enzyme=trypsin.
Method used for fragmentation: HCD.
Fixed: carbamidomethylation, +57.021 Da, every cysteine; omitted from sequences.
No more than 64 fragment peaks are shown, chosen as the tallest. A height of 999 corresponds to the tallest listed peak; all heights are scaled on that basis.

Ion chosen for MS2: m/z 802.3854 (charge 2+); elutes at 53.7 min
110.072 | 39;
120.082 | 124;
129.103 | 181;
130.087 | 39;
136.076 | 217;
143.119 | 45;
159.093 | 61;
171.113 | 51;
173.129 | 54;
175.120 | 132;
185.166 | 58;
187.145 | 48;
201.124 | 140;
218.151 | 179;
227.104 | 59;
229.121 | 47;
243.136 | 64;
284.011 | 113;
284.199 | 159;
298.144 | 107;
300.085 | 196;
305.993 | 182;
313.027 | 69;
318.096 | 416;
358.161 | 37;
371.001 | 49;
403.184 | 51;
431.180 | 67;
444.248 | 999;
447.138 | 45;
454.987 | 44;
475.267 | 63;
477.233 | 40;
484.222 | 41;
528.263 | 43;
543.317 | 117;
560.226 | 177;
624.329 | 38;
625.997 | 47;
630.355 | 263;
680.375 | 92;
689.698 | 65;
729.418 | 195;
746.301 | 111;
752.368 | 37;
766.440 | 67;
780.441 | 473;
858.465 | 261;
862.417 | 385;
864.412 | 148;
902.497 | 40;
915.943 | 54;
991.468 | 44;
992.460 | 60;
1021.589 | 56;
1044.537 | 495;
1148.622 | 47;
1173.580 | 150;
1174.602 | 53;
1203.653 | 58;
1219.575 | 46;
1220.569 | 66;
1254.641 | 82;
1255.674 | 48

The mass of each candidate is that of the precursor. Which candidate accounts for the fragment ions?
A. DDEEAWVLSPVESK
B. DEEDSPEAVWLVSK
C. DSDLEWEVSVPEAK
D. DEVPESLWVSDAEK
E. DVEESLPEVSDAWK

Best fit: C

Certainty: secure, 99%
Peak annotations:
ion	m/z
y1-H2O+	129.103
y1-NH3+	130.087
immonium W	159.093
y2-NH3+	201.124
y2+	218.151
internal PE	227.104
internal DL	229.121
internal LE	243.136
internal PEA	298.144
b3-H2O+	300.085
b3+	318.096
internal DLE	358.161
a4+	403.184
b4+	431.180
y4+	444.248
y5+	543.317
b5+	560.226
y6+	630.355
y7+	729.418
b6+	746.301
y8+	858.465
y9+	1044.537
y10+	1173.580